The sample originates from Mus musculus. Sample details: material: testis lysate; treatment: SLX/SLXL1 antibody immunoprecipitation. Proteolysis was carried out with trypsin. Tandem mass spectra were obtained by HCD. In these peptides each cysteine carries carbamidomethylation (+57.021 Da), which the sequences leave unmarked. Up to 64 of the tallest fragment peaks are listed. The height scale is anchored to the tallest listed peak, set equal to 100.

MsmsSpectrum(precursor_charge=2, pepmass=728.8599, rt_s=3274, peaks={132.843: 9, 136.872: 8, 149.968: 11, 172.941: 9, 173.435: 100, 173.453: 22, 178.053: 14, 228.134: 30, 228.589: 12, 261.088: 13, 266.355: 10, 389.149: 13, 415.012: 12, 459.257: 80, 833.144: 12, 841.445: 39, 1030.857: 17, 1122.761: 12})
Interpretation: VQMEQPDAVPSQK [0.90]
Modifications: none
Chemical formula: C61H101N17O22S
Share of listed intensity explained: 38%
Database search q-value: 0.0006
From protein: Tetratricopeptide repeat protein 21B (Ttc21b, Q0HA38)
Location: 867-879
Organism: Mus musculus
Observed mass: 1455.705 Da
Interpreted peaks: {"b2": 228.134, "internal QME": 389.149, "y4": 459.257, "y8": 841.445}